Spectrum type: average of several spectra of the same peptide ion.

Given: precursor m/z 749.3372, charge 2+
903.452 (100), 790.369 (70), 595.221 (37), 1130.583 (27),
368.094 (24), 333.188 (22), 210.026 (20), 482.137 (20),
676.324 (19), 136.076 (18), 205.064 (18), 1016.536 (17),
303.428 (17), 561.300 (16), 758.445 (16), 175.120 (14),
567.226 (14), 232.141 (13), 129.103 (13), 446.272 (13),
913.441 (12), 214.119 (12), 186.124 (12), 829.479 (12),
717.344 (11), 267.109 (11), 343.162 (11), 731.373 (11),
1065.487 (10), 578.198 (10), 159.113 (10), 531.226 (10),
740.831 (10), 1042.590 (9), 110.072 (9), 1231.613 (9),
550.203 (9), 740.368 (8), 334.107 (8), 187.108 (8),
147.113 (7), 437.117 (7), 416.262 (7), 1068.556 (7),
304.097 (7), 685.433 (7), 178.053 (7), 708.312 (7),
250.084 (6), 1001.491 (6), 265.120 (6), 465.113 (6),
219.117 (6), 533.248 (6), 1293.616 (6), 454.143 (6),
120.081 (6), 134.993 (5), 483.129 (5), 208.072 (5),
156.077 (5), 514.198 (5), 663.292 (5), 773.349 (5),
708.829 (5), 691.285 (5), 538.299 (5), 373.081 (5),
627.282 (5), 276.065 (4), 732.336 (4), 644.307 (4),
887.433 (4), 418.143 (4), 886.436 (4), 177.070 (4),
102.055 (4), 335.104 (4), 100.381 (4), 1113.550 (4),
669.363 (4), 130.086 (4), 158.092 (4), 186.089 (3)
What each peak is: [(158.092, "y1-NH3"), (175.120, "y1"), (177.070, "a2"), (205.064, "b2"), (232.141, "y2"), (304.097, "b3-CH4SO"), (333.188, "y3"), (335.104, "GM[+31.9898]N internal"), (343.162, "IND internal"), (368.094, "b3"), (418.143, "b4-CH4SO"), (446.272, "y4"), (454.143, "a4"), (465.113, "b4-NH3"), (482.137, "b4"), (531.226, "b5-CH4SO"), (561.300, "y5"), (567.226, "a5"), (578.198, "b5-NH3"), (595.221, "b5"), (644.307, "b6-CH4SO"), (676.324, "y6"), (691.285, "b6-NH3"), (708.312, "b6"), (717.344, "prec-CH4SO²⁺"), (740.831, "prec-NH3²⁺"), (773.349, "y7-NH3"), (790.369, "y7"), (903.452, "y8"), (1016.536, "y9"), (1113.550, "y10-NH3"), (1130.583, "y10"), (1293.616, "y11")]
Proposed peptide: M[+15.9949]GM[+31.9898]NIINDDITGR
Certainty: 99%
Close rivals: nothing close
Modifications: oxidation on M1 and dioxidation on M3
Chemical formula: C58H100N18O24S2
Calculated monoisotopic mass: 1496.6599 Da
Intensity explained: 58%
Protein match: Protein/nucleic acid deglycase 1 (hchA, P31658)
Location: 238-250
Taxon: Escherichia coli
Stretches of unproven order: M1-G2

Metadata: Sample species: Escherichia coli. Fragmentation mode: HCD.